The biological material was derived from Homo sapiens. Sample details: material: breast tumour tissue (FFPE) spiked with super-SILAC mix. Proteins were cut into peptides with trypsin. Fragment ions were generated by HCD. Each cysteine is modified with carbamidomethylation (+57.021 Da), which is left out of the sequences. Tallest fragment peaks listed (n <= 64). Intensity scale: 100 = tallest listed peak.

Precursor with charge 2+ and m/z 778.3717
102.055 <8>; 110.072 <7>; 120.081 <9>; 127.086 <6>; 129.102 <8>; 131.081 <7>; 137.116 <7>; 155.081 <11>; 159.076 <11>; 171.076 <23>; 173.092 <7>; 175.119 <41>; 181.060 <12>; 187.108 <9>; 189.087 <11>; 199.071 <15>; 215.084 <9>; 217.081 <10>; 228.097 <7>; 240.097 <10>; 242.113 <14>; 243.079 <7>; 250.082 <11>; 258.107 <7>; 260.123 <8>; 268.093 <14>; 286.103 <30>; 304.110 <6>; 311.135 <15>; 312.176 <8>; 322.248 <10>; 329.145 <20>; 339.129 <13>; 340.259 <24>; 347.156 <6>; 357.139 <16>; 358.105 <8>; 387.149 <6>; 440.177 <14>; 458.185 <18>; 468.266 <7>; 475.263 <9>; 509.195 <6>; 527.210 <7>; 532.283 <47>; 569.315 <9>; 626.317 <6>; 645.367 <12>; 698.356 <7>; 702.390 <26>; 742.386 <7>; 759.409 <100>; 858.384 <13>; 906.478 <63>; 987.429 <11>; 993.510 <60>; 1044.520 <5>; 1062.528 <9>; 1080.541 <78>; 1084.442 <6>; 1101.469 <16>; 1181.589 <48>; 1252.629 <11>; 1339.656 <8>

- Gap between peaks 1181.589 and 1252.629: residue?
  The interval measures 71.040 and matches alanine (A), residue mass 71.037.

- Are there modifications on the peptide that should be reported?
  Yes. Modification list: deamidation on Q1.

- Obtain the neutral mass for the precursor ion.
  Computed: 1554.729 Da. Method: (m/z − 1.00728) × 2.

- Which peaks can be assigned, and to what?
  175.12 = y1 +R, 475.26 = y5, 532.28 = y6 +G, 645.37 = y7 +L, 702.39 = y8 +G, 759.41 = y9 +G, 906.48 = y10 +F, 993.51 = y11 +S, 1080.54 = y12 +S, 1181.59 = y13 +T, 1252.63 = y14 +A, 1339.66 = y15 +S, 217.08 = b2 +Q[+0.9840]S, 304.11 = b3 +S, 742.39 = y9-NH3, 1062.53 = y12-H2O, 199.07 = b2-H2O, 286.10 = b3-H2O, 357.14 = b4-H2O, 458.19 = b5-H2O, 102.06 = a1, 189.09 = a2, 131.08 = internal SA-CO, 155.08 = internal AT-H2O, 159.08 = internal SA, 173.09 = internal AT, 187.11 = internal SV, 242.11 = internal SAT-H2O, 260.12 = internal SAT, 347.16 = internal SSAT, 120.08 = imm(F)

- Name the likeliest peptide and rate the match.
  Q[+0.9840]SSATSSFGGLGGGSVR
Est. probability: 99%
Other possibilities: none close

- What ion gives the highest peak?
  The ion observed at m/z 759.409 is y9. It represents the last 9 residues (GGLGGGSVR), charge 1+.

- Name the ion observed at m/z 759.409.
  Ion: y9. m/z: 759.409. Corresponds to the last 9 residues (GGLGGGSVR), charge 1+.

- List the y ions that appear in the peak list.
  y1, y5, y6, y7, y8, y9, y10, y11, y12, y13, y14 and y15.

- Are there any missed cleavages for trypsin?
  No missed sites.